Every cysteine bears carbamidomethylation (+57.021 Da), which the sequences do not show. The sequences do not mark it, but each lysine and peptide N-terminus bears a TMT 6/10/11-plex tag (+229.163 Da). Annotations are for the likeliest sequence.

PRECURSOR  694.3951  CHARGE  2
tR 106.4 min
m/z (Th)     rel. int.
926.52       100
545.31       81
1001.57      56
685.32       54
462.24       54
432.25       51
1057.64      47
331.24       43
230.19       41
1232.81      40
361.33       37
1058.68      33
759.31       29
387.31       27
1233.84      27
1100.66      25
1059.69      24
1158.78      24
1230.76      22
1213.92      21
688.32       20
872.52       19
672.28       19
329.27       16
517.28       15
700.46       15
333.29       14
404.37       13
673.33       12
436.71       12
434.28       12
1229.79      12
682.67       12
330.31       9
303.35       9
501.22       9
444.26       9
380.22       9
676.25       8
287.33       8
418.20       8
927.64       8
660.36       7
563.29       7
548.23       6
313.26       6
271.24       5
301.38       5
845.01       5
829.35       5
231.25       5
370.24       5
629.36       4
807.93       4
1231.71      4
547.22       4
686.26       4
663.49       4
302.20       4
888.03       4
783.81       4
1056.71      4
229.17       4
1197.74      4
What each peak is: [(926.52, "y8"), (1001.57, "b7"), (685.32, "precursor-H2O++"), (462.24, "b2"), (1057.64, "y9"), (331.24, "b1"), (1058.68, "y9 iso1"), (759.31, "b5"), (387.31, "y3"), (1100.66, "b8"), (688.32, "b4"), (872.52, "b6"), (700.46, "y6"), (434.28, "a2"), (303.35, "a1"), (444.26, "b2-H2O"), (927.64, "y8 iso1"), (660.36, "a4"), (271.24, "y2-NH3"), (370.24, "y3-NH3"), (629.36, "y5")]
First choice: TMPEAIEVLR (0.99)
Mods: only the fixed ones; Error: +0.9 ppm; Explained intensity: 48%; Backbone bonds with an ion: 7 of 9; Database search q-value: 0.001; Organism: Paratrimastix pyriformis; Neutral mass: 1386.776 Da; Order not fixed by the main ion series: P3-E4, L9-R10

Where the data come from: The sample was taken from Paratrimastix pyriformis. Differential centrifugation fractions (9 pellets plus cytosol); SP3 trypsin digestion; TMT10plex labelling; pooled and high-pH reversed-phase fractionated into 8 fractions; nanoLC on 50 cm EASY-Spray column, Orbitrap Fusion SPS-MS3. Experimental condition: material: cells; tmt channels: differential centrifugation subcellular fractions (LOPIT). Enzymatic digestion was performed using trypsin. Run on Orbitrap Fusion, fragmented with CID. MS2 resolution: low (0.5 m/z tolerance).